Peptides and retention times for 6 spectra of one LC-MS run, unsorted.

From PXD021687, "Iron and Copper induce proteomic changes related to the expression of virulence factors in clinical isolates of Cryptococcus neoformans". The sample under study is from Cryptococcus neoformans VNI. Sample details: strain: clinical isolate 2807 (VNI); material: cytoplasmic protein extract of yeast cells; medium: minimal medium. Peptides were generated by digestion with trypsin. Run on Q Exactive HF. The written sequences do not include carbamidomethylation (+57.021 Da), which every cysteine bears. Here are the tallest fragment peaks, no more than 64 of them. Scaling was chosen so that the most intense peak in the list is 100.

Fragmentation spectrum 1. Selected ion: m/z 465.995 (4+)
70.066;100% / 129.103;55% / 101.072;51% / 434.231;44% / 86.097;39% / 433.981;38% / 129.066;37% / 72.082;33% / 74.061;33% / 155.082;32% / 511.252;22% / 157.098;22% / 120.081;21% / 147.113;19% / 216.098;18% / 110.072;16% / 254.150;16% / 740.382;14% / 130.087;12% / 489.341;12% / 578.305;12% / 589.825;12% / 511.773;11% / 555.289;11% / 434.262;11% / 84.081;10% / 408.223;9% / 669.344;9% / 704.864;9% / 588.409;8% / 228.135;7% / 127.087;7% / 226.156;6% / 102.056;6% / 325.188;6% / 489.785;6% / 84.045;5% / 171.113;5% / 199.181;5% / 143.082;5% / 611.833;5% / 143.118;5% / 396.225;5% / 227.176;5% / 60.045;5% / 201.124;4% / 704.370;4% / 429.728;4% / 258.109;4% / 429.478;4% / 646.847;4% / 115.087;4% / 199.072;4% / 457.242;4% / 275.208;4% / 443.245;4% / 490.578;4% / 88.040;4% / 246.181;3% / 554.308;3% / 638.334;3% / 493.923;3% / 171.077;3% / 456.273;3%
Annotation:
60.045: Imm-S
70.066: Imm-P
72.082: Imm-V
74.061: y1++
84.081: Imm-K-NH3
86.097: Imm-L/I
88.040: Imm-D
101.072: a2
110.072: Imm-H
115.087: int(AA-CO)
127.087: int(PG-CO)
129.066: b2
129.103: y1-H2O
130.087: y1-NH3
143.082: int(AA)
143.118: int(VA-CO)
147.113: y1
155.082: int(PG)
157.098: int(GV)
171.113: int(VA)
201.124: int(IS)
216.098: int(NT)
228.135: int(GVA)
246.181: y2
254.150: int(PGV)
258.109: int(AAD)
325.188: int(APGV)
396.225: int(PGVAA)
408.223: y11+++
433.981: y17++++
434.231: y17++++ isotope
434.262: y4
443.245: y8++
493.923: y14+++
511.252: int(PGVAAD)
511.773: y9++
555.289: y10++
578.305: y17+++
611.833: y11++
669.344: y12++
704.864: y13++
740.382: y14++
Sequence: GAPGVAADISHVNTHSTVK, 99%
RT (min): 41.2

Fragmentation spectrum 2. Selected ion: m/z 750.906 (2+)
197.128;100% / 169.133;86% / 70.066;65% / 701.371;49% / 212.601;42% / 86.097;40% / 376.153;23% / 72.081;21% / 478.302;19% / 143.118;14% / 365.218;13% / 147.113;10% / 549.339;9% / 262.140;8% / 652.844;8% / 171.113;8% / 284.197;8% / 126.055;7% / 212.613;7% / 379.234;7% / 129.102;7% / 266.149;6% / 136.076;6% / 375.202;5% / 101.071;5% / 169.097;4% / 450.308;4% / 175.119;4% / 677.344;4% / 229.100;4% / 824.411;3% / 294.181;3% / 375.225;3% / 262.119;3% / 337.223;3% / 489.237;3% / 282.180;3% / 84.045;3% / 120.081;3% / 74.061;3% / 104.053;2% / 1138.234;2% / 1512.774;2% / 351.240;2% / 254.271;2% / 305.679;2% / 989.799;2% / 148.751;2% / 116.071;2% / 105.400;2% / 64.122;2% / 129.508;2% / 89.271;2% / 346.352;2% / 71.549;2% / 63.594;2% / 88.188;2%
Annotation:
70.066: Imm-P
72.081: Imm-V
74.061: Imm-T
84.045: Imm-Q-NH3
86.097: Imm-L/I
101.071: Imm-Q
120.081: Imm-F
129.102: y1-H2O
147.113: y1
169.097: int(PA)
169.133: a2
197.128: b2
262.140: y2
266.149: int(PPA)
282.180: int(PAI)
294.181: b3
337.223: a4
365.218: b4
375.225: y3
379.234: int(PPAI)
450.308: a5
478.302: b5
549.339: b6
652.844: y12++
677.344: y6
701.371: y13++
824.411: y7
Sequence: VPPAIAQFSNTLDK, 99%
RT (min): 87.0

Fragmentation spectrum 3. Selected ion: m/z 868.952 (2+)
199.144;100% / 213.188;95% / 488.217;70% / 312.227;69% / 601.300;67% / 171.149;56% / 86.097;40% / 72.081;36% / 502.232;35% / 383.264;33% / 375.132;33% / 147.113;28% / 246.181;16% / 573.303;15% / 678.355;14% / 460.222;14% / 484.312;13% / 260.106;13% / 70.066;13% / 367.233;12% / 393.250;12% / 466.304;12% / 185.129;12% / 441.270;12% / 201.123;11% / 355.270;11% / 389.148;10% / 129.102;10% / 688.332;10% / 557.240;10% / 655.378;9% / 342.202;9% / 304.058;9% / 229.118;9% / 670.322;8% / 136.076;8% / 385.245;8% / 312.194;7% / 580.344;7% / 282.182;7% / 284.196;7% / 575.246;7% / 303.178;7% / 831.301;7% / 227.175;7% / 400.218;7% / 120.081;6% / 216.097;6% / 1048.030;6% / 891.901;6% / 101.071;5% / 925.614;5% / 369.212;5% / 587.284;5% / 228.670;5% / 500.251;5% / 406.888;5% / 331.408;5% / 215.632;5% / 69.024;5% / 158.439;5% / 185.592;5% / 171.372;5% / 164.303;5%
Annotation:
72.081: Imm-V
86.097: Imm-L/I
120.081: Imm-F
129.102: y1-H2O
147.113: y1
171.149: a2
185.129: int(LA)
199.144: b2
216.097: int(TN)
246.181: y2
284.196: int(VLA)
312.227: b3
355.270: a4
383.264: b4
385.245: int(VLAT)
393.250: y3
400.218: int(LATN)
466.304: b5-H2O
484.312: b5
580.344: b6-H2O
655.378: b7
678.355: y6
Sequence: VVLATNGFAADGNNFVK, 99%
RT (min): 85.2

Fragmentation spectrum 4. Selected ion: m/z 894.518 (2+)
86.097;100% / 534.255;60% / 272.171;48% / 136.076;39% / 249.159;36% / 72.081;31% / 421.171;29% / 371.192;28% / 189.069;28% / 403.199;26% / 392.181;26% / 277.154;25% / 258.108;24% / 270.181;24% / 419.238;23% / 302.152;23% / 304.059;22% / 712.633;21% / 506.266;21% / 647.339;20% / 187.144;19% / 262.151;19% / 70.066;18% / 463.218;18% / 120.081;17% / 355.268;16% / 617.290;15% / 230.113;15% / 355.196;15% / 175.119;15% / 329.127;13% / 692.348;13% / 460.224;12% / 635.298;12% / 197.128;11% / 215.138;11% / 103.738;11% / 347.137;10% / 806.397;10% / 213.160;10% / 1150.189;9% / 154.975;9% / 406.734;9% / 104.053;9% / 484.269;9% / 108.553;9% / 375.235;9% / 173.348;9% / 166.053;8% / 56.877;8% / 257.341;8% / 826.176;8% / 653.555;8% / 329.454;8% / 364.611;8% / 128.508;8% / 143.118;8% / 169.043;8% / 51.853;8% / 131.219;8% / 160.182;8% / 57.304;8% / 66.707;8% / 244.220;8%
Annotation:
70.066: Imm-P
86.097: Imm-L/I
136.076: Imm-Y
175.119: y1
249.159: a2
258.108: int(DAA)
262.151: y2
277.154: b2
371.192: int(IDAA)
375.235: y3
392.181: b3
463.218: b4
534.255: b5
647.339: b6
Sequence: YIDAAITGPLTILALSR, 99%
RT (min): 142.4

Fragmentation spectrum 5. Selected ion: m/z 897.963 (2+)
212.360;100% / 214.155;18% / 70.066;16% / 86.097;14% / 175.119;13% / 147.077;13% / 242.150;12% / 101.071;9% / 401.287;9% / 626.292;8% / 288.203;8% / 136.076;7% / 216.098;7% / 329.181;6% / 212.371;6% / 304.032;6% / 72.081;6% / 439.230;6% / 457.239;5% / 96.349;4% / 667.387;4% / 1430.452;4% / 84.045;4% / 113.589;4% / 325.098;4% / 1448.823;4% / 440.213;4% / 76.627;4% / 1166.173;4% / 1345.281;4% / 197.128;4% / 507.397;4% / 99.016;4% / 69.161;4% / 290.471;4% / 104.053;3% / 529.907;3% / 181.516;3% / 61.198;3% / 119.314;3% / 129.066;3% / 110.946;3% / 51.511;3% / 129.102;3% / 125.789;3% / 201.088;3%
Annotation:
84.045: Imm-E-H2O
86.097: Imm-L/I
101.071: a1
175.119: y1
214.155: a2
242.150: b2
288.203: y2
329.181: b3
401.287: y3
439.230: b4-H2O
440.213: b4-NH3
457.239: b4
626.292: b5-NH3
667.387: y5
Sequence: QISQWLENEHELLR, 99%
RT (min): 85.5

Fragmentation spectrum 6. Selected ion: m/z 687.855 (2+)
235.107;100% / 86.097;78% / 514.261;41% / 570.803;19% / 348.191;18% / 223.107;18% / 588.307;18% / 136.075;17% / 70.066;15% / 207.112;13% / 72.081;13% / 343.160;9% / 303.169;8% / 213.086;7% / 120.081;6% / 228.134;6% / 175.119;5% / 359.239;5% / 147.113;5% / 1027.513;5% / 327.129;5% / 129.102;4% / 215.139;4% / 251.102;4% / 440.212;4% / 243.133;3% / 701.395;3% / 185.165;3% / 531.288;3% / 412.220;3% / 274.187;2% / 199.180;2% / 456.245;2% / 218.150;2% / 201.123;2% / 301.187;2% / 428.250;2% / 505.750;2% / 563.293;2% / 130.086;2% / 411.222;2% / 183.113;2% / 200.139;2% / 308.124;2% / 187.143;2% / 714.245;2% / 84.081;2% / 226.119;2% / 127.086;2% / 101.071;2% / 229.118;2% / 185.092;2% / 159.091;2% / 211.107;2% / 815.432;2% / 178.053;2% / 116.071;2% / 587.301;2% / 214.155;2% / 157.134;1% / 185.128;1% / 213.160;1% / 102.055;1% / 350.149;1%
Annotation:
70.066: Imm-P
86.097: Imm-L/I
136.075: Imm-Y
157.134: int(AL-CO)
175.119: y1
185.092: int(PD-CO)
185.128: int(AL)
200.139: int(NL-CO)
207.112: a2
213.086: int(PD)
228.134: int(NL)
235.107: b2
327.129: int(PDN)
343.160: int(DNL)
348.191: b3
359.239: y3
440.212: int(LPDN)
505.750: y10-NH3++
514.261: y10++
531.288: y5
570.803: y11++
588.307: y6
701.395: y7
815.432: y8
1027.513: y10
Sequence: YALPDNLGGDAIR, 99%
RT (min): 82.1